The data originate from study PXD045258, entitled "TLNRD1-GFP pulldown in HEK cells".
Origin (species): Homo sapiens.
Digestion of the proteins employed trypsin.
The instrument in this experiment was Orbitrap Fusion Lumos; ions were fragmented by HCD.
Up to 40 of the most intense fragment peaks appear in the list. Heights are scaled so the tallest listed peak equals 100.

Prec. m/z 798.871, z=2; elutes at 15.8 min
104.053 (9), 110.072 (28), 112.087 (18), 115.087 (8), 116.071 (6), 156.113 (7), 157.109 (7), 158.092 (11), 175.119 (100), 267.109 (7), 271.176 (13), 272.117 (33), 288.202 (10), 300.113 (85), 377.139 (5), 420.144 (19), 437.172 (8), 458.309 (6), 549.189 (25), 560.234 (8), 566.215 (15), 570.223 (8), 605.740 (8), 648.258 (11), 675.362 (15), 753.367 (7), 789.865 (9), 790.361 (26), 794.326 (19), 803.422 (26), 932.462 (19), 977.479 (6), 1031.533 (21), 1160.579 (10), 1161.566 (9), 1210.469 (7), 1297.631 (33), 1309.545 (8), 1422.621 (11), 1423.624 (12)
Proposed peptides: {"C[Pyro-carbamidomethyl]RHEVEQGC[Carbamidomethyl]AVLR": "likely, 75%", "none of these": "long shot, 25%"}
Annotation: {"175.119": "y1", "288.202": "y2", "458.309": "y4", "675.362": "y6", "803.422": "y7", "932.462": "y8", "1031.533": "y9", "1160.579": "y10", "1297.631": "y11", "300.113": "b2", "437.172": "b3", "566.215": "b4", "794.326": "b6", "570.223": "b9++", "1210.469": "b10", "605.740": "b10++", "1309.545": "b11", "1422.621": "b12", "157.109": "y1-H2O", "158.092": "y1-NH3", "271.176": "y2-NH3", "420.144": "b3-NH3", "549.189": "b4-NH3", "648.258": "b5-NH3", "272.117": "a2", "789.865": "prec-H2O++", "790.361": "prec-NH3++", "267.109": "int HE", "110.072": "H immonium", "112.087": "R-NH3 immonium", "1423.624": "b12 isotope"}